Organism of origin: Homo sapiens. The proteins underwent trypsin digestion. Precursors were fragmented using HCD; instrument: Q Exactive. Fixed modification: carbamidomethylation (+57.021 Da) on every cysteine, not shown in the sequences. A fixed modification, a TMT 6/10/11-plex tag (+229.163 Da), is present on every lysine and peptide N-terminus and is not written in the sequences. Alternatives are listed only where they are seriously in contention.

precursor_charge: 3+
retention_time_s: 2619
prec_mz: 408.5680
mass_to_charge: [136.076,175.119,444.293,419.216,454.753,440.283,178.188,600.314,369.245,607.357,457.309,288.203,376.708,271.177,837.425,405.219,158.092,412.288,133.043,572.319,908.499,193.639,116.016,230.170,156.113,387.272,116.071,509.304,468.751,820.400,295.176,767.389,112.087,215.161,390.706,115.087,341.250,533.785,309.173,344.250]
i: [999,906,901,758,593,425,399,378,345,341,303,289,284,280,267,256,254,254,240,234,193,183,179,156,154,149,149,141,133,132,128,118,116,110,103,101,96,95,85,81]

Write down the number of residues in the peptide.
Peptide length = 8 residues.

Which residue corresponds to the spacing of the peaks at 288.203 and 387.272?
The gap equals 99.069 and corresponds to valine (V), which has a residue mass of 99.068.

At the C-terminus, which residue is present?
R, that is, arginine.

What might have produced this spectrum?
1. RACYGVLR [0.99]

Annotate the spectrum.
136.08 -> immonium Y, 175.12 -> y1, 444.29 -> y4, 419.22 -> b5++, 440.28 -> b2-NH3, 600.31 -> b3-NH3, 607.36 -> y5, 457.31 -> b2, 288.20 -> y2, 271.18 -> y2-NH3, 837.43 -> b5, 158.09 -> y1-NH3, 133.04 -> immonium C(cam), 193.64 -> b1++, 230.17 -> intact tag, 387.27 -> y3, 468.75 -> b6++, 820.40 -> b5-NH3, 767.39 -> y6, 112.09 -> immonium R-NH3, 390.71 -> b4++, 309.17 -> b3++

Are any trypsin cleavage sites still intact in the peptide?
Yes; the enzyme missed 1, after R1.

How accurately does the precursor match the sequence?
Calculation gives m/z 408.5675, hence an error of +1.2 ppm.